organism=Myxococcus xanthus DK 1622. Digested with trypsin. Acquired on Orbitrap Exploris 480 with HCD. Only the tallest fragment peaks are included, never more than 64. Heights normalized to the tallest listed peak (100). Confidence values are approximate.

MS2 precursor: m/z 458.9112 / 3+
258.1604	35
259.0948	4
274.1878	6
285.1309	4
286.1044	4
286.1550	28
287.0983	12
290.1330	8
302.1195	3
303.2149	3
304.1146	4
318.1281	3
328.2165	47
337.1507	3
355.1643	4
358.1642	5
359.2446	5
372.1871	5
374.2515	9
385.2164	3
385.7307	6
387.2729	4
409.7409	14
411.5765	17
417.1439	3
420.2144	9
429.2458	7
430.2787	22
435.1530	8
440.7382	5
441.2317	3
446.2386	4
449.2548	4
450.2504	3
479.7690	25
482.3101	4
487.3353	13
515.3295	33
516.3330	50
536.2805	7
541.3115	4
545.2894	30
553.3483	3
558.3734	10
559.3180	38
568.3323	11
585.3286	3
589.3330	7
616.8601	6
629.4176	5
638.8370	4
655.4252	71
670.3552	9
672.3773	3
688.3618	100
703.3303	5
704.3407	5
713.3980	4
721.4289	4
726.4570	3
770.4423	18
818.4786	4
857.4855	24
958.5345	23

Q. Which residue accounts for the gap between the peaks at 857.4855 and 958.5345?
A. The two peaks differ by 101.0490; this matches threonine (T), residue mass 101.0477.

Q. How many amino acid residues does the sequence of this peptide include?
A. Residues: 12.

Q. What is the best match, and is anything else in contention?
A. VWMTSDPALAKR [99%]

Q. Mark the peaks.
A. y6 at 655.4252, y6(2+) at 328.2165, a2 at 258.1604, y10(2+) at 545.2894, b2 at 286.1550, y9(2+) at 479.7690, y8 at 857.4855, y9 at 958.5345, y4 at 487.3353, y5 at 558.3734, y3 at 374.2515, int WM-CO at 290.1330, int MTSD at 435.1530, y8(2+) at 429.2458, y10-H2O(2+) at 536.2805, y7(2+) at 385.7307, int TSD at 304.1146, int TSD-H2O at 286.1044, int WM at 318.1281, y2 at 303.2149

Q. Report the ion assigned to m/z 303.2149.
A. m/z 303.2149 is y2: the last 2 residues (KR), charge 1+.

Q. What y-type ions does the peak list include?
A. y2, y3, y4, y5, y6, y7, y8, y9 and y10.

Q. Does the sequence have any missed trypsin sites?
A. The number of missed sites is 1: after K11.

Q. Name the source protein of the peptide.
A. Peptidase, U32 family (MXAN_5839, Q1D047), residues 431 to 442.